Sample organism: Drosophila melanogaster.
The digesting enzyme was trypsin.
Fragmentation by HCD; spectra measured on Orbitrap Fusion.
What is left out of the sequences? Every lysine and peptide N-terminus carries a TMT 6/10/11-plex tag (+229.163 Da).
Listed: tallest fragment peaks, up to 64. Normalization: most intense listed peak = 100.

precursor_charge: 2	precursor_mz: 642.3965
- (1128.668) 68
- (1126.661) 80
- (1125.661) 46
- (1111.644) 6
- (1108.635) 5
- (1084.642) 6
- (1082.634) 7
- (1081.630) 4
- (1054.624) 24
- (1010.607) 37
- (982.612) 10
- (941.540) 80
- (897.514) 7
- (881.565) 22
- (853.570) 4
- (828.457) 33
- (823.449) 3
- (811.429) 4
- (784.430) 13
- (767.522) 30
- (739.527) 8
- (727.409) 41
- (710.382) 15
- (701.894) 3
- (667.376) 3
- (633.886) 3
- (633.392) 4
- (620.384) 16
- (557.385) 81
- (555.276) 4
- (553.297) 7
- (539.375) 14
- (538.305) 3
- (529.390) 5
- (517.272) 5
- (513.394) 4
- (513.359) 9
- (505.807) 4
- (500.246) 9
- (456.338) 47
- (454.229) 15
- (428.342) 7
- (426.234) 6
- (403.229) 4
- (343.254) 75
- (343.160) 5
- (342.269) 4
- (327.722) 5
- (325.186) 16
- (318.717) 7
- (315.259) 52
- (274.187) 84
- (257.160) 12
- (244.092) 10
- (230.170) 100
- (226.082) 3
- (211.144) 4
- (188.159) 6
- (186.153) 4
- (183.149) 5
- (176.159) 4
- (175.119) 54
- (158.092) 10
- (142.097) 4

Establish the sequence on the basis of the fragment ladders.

From precursor m/z 642.3965 and charge 2+, the neutral mass comes to 1282.778 Da.

Beginning at water plus a proton (19.018), read the y ions from the C-terminus:
y1 175.119: +156.101 = R
y2 274.187: +99.068 = V
y3 403.229: +129.042 = E
y4 517.272: +114.043 = N
y6 727.409: +210.137 = maybe L/I + P; order not shown
y7 828.457: +101.048 = T
y8 941.540: +113.083 = L/I
Whole peptide (MH+) minus the last y ion: 342.25 = L/I with the terminal +229.16

We read the b series from the N-terminus, starting from a proton (1.007):
b1 343.254: +342.247 = L/I with the terminal +229.16
b2 456.338: +113.084 = L/I
b3 557.385: +101.047 = T
b5 767.522: +210.137 = maybe L/I + P; order not shown
b6 881.565: +114.043 = N
b7 1010.607: +129.042 = E
Subtract the last b ion from the whole peptide (MH+, less water): 255.17 = maybe R + V; order not shown

From these steps alone: LLT[210.137 Da]NEVR. Read L as L or I.

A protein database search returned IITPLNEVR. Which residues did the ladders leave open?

PL accounts for the 210.137 gap (calc. 210.137).
Peptide mass: 1282.781 Da (calculated).

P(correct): 0.99
Assigned peaks:
- 158.092: y1-NH3+
- 175.119: y1+
- 183.149: int(PL-CO)
- 211.144: int(PL)
- 226.082: int(NE-H2O)
- 230.170: whole tag
- 244.092: int(NE)
- 257.160: y2-NH3+
- 274.187: y2+
- 315.259: a1+
- 325.186: int(PLN)
- 343.160: int(NEV)
- 343.254: b1+
- 403.229: y3+
- 426.234: int(TPLN)
- 428.342: a2+
- 454.229: int(PLNE)
- 456.338: b2+
- 500.246: y4-NH3+
- 517.272: y4+
- 529.390: a3+
- 539.375: b3-H2O+
- 553.297: int(PLNEV)
- 557.385: b3+
- 633.392: p-H2O++
- 633.886: p-NH3++
- 710.382: y6-NH3+
- 727.409: y6+
- 739.527: a5+
- 767.522: b5+
- 811.429: y7-NH3+
- 828.457: y7+
- 853.570: a6+
- 881.565: b6+
- 941.540: y8+
- 982.612: a7+
- 1010.607: b7+